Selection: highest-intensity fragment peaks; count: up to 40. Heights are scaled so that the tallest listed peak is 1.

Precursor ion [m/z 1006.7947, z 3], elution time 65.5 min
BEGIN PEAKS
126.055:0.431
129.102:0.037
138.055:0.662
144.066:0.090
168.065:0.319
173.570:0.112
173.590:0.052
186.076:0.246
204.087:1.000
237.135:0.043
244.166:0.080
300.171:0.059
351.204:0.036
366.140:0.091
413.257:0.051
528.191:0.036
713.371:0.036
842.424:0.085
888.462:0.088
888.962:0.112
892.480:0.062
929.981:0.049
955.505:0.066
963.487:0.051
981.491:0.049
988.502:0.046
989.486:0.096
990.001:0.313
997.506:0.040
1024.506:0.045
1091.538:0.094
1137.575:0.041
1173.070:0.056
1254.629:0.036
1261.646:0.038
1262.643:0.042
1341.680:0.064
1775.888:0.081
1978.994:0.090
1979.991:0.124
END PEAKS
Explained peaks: y2 +PK 244.166, b2 +LW 300.171, b3 +L 413.257, b5 +YH 713.371, b6 +E 842.424, b7 +L 955.505, y1-H2O 129.102, HexNAc fragment oxonium 138.055, HexNAc fragment oxonium 144.066, HexNAc-2H2O oxonium 168.065, HexNAc-H2O oxonium 186.076, HexNAc oxonium 204.087, HexHexNAc oxonium 366.140, Hex2HexNAc oxonium 528.191, Y0++ 888.462, Y1++ 990.001, Y2++ 1091.538, Y1 1978.994, Y0++ 13C 888.962, Y1 13C 1979.991
Interpretation: LWLYHELSAFNGTPK carrying about 1241 Da of N-glycan of unsettled composition, taking the precursor as the M+1 isotope peak
Assignment confidence: 90%
Not ruled out: none

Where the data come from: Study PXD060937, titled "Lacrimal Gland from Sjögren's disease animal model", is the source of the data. The material is from Mus musculus. Experimental condition: material: lacrimal gland; strain: NOR/LtJ (NOD-derived); health: Sjögren's disease model (dry eye); time: 38 weeks of age; extract: urea lysate, S-Trap tryptic digest. Digestion protease: trypsin. Data were collected with HCD fragmentation on Orbitrap Fusion ETD.